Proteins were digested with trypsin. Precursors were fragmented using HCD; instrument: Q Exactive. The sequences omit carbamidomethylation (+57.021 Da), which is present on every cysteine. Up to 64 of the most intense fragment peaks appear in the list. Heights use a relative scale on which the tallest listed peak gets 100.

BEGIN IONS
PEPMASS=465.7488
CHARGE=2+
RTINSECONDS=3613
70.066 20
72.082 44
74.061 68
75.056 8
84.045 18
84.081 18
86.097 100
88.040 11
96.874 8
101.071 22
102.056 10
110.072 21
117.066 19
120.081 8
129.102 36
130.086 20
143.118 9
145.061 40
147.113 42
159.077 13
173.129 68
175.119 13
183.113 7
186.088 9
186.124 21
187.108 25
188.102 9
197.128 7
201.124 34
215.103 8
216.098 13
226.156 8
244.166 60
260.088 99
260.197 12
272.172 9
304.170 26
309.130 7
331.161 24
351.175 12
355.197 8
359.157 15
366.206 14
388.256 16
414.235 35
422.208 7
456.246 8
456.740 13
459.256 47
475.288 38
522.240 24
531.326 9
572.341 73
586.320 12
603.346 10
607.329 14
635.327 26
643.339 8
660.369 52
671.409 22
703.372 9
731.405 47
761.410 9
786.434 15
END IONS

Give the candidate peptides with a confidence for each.
#1 SGDVLSQPK (99%)

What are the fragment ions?
70.066: P immonium; 72.082: V immonium; 84.045: Q-NH3 immonium; 84.081: K-NH3 immonium; 86.097: L/I immonium; 88.040: D immonium; 101.071: Q immonium; 117.066: a2+; 129.102: y1-H2O+; 130.086: y1-NH3+; 145.061: b2+; 147.113: y1+; 173.129: int LS-CO; 183.113: int LS-H2O; 187.108: int DV-CO; 188.102: int SQ-CO; 201.124: int LS; 215.103: int DV; 216.098: int SQ; 226.156: y2-H2O+; 244.166: y2+; 260.088: b3+; 331.161: a4+; 355.197: y3-NH3+; 359.157: b4+; 456.740: prec-H2O++; 459.256: y4+; 572.341: y5+; 671.409: y6+; 786.434: y7+

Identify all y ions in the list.
y1, y2, y4, y5, y6 and y7.

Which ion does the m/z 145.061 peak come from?
The peak at m/z 145.061 belongs to b2+, i.e. the first 2 residues (SG), charge 1+.